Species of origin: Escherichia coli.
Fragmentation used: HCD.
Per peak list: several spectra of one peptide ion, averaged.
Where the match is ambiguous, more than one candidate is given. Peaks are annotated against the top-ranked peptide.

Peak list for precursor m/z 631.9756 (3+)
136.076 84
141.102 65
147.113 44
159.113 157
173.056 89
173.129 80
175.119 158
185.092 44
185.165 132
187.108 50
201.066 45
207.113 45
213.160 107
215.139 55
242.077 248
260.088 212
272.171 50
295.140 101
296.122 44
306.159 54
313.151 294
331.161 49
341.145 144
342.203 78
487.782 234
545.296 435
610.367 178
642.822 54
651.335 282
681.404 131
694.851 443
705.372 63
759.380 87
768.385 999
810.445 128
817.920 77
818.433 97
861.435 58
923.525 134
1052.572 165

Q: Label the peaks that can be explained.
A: y(1) = 175.12, y(2) = 306.16, y(6) = 705.37, y(8)^2+ = 487.78, y(9)^2+ = 545.30, y(11)^2+ = 651.34, y(12)^2+ = 694.85, y(13)^2+ = 768.39, y(14)^2+ = 817.92, y(15)^2+ = 861.44, b(2) = 173.06, b(3) = 260.09, y(11)-NH3^2+ = 642.82, y(13)-H2O^2+ = 759.38, b(3)-H2O = 242.08, b(4)-H2O = 341.15, int. SV-CO = 159.11, int. SP = 185.09, int. SV = 187.11, int. LT = 215.14, y(14)^2+ M+1 = 818.43

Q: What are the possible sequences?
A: GDSVFSPDDRIGQLTMR
Confidence: almost certain
Competing matches: none in contention

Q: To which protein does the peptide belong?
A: Argininosuccinate synthase (argG, P0A6E4), residues 392 to 408.

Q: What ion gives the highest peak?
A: m/z 768.385 = y(13)^2+; the last 13 residues (FSPDDRIGQLTMR), charge 2+.

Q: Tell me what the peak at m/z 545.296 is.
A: mz=545.296; ion=y(9)^2+; description=the last 9 residues (DRIGQLTMR), charge 2+

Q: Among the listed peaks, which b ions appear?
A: b2 and b3.